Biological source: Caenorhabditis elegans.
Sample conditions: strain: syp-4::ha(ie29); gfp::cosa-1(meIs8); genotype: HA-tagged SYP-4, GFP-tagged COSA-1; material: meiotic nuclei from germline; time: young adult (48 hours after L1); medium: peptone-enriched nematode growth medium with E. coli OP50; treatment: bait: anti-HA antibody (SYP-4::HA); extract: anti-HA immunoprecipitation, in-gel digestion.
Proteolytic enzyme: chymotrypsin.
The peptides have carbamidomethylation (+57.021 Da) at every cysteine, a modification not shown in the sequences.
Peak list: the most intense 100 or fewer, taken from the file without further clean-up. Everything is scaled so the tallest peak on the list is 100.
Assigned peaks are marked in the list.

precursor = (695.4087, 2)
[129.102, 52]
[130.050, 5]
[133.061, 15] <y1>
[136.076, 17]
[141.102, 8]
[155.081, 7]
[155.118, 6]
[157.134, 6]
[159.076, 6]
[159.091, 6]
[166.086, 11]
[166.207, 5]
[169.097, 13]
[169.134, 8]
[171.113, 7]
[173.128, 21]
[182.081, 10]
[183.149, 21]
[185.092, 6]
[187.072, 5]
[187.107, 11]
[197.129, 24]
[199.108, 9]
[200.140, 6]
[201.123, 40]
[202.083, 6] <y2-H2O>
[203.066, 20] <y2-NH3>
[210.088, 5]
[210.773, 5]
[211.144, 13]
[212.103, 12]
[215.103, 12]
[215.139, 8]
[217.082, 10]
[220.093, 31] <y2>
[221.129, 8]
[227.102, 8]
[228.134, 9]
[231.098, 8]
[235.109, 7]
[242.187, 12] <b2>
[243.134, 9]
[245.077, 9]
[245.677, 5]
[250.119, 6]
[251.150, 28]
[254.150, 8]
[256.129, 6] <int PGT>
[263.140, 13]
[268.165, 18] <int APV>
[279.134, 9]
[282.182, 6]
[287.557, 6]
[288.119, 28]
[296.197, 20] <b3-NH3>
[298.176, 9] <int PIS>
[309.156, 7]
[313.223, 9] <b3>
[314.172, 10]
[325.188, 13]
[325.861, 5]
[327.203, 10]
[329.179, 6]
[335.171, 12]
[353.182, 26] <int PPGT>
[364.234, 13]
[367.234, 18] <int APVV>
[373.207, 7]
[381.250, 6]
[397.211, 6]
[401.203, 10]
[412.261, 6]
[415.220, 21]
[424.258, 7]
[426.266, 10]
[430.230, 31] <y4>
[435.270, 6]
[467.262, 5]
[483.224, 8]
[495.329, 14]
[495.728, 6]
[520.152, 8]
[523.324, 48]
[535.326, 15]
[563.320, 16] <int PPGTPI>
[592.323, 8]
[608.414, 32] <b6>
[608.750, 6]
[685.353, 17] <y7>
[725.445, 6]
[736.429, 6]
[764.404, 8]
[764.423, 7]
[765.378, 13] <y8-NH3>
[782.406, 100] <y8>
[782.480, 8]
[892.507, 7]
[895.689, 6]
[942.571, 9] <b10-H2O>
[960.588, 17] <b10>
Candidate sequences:
#1 LKAPVVPPGTPISN (confidence 0.99)
Modifications: none
Calculated mass: 1388.8028 Da
Precursor mass error: +0.1 ppm
Bonds covered: 7 of 13
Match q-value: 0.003
Protein match: Inositol-3-phosphate synthase (inos-1, G5ED01)
Protein's organism: Caenorhabditis elegans
Specificity: one end was not made by the enzyme
Stretches of unproven order: L1-K2, P4-V6, P8-T10, P11-I12